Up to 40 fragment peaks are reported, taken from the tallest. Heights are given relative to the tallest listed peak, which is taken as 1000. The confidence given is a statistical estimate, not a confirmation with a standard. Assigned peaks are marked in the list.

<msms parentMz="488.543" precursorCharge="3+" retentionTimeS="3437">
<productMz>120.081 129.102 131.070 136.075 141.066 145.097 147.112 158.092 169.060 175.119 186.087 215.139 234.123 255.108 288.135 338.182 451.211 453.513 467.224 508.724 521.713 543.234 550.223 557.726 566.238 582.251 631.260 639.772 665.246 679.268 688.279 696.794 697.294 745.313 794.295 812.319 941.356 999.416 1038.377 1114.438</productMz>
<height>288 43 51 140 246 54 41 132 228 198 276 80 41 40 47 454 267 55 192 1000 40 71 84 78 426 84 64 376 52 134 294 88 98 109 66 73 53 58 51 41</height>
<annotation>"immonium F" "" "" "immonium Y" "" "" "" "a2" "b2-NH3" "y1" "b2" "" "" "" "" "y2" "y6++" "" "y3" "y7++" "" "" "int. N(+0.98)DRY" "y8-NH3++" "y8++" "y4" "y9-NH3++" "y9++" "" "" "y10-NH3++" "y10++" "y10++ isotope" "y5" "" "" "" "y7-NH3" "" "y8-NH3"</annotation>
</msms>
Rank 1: ANFN(+0.98)DRYDEYR
Probability correct: 99%
Elemental formula: C63H86N18O23
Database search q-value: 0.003
Precursor neutral mass: 1462.607 Da
Stretches of unproven order: none

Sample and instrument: The sample was sourced from Marchantia polymorpha. Enzyme: trypsin. How were the spectra acquired? On Orbitrap Exploris 480, using HCD.